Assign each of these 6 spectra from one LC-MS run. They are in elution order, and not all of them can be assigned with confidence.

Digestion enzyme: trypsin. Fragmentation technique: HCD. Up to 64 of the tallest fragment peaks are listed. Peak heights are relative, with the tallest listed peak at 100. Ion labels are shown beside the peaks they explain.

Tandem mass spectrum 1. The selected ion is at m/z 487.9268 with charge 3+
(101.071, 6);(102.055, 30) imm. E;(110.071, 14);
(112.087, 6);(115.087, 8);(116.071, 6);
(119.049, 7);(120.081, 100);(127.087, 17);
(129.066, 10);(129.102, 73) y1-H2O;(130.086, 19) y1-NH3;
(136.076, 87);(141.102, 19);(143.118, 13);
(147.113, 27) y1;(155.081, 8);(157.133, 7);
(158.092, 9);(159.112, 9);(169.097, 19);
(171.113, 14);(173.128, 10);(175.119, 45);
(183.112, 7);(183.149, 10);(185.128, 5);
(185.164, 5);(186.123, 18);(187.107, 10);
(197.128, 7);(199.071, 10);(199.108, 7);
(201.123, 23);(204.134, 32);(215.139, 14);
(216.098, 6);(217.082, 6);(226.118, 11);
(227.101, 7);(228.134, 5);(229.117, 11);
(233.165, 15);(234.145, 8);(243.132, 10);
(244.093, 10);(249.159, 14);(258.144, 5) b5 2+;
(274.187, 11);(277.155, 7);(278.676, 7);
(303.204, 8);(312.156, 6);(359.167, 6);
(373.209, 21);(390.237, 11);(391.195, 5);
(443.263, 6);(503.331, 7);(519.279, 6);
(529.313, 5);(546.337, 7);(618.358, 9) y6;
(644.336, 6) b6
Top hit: TKGEVEAEMAGVLK
Certainty: 25%

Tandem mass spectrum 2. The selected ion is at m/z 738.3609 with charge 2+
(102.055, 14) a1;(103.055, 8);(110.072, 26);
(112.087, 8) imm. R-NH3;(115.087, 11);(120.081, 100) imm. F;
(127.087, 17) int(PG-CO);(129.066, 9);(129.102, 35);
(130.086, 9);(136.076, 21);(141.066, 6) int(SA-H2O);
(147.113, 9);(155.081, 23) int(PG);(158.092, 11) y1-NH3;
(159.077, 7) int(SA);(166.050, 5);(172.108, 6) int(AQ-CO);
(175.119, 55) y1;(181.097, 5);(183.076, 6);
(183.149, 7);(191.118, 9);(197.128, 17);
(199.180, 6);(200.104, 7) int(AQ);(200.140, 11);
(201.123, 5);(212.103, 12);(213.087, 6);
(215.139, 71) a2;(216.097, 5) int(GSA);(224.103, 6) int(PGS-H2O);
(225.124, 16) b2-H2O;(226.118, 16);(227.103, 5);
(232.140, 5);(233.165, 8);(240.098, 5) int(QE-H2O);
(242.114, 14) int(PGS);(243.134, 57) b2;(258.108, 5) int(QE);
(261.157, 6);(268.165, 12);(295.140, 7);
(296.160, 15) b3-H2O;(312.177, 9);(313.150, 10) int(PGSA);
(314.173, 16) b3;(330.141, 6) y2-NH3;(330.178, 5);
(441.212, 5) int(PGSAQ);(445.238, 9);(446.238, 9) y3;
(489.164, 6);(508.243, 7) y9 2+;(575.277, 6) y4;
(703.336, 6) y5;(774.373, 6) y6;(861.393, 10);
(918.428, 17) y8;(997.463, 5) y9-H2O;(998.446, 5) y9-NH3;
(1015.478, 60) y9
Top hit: ELAFPGSAQEVD(cam)R
Certainty: 70%

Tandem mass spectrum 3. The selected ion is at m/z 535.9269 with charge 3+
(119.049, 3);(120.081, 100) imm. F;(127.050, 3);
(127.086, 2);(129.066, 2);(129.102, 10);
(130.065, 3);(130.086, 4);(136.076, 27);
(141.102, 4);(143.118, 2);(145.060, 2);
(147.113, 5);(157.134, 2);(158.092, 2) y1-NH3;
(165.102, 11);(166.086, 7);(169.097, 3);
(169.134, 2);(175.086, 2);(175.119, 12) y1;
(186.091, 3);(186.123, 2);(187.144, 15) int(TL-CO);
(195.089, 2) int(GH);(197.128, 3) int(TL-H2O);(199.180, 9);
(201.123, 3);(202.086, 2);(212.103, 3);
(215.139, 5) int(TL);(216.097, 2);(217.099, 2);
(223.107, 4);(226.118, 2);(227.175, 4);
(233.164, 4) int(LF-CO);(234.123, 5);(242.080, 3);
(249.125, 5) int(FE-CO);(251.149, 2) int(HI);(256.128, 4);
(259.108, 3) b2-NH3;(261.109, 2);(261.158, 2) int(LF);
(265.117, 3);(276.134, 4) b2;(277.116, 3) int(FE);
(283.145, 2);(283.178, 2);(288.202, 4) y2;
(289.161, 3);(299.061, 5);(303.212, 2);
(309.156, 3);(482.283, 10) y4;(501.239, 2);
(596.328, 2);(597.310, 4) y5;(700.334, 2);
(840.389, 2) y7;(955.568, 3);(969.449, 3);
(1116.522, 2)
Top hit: FQTLFENEN(deam)GHIR
Certainty: 85%
Alternatives: FQTLFEN(deam)ENGHIR (prob. 5%)
Positional isomers that this scan does not fully resolve.

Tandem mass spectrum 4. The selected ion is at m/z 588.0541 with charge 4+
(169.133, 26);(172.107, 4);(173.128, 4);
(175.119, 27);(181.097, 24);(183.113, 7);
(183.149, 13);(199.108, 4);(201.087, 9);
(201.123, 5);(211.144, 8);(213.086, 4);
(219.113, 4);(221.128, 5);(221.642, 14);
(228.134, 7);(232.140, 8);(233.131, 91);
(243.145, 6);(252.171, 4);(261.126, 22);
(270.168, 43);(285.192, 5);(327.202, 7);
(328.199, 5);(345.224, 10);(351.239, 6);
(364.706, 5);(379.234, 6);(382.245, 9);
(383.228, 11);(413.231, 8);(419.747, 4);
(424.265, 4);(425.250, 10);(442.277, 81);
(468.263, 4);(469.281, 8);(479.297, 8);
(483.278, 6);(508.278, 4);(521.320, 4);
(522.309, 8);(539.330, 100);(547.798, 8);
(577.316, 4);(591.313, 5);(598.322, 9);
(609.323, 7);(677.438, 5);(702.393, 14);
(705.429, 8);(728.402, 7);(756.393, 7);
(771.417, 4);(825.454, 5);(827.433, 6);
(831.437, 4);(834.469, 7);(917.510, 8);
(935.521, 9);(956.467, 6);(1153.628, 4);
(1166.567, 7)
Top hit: unassigned

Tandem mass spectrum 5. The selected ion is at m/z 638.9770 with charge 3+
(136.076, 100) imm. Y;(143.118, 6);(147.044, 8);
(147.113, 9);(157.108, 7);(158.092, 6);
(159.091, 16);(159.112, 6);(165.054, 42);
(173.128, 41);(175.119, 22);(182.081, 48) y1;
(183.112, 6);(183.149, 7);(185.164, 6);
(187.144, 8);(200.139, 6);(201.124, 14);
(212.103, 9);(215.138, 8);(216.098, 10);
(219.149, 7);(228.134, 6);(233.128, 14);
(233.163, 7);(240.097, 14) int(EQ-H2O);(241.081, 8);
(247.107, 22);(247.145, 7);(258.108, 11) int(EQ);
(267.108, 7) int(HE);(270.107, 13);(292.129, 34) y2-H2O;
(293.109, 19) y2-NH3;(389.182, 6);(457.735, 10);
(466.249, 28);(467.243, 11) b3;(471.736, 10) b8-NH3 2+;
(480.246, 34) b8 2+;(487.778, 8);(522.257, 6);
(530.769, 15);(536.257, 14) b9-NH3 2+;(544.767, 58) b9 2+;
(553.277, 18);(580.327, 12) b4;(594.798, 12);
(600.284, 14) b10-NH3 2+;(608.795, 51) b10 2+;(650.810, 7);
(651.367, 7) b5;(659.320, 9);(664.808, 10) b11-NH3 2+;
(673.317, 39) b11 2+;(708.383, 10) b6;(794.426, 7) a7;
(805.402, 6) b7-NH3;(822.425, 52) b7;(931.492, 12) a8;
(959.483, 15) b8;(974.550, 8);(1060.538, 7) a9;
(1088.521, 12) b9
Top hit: RFYLAGNHEQEFLQY
Certainty: 99%

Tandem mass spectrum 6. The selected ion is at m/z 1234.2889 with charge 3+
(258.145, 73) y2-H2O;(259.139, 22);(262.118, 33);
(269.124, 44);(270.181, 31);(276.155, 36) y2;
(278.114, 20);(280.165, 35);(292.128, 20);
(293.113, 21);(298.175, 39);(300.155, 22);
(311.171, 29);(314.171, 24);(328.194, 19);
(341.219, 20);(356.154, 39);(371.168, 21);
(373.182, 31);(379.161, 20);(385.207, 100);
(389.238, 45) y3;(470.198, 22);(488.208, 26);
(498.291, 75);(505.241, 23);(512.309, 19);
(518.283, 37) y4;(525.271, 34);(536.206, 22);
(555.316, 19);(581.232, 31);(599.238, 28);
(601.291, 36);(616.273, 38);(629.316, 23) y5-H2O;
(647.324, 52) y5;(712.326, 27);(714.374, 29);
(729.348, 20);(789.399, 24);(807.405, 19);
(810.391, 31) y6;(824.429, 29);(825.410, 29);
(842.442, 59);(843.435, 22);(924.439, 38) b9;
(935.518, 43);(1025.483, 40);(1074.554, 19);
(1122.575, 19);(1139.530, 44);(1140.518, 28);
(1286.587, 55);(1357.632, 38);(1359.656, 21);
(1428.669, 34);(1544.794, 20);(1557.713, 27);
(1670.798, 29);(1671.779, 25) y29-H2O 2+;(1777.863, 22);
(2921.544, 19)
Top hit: LPAGSQNQQSILSEFNKNILEASFNTGYEEIEK isolated at M+2
Certainty: 50%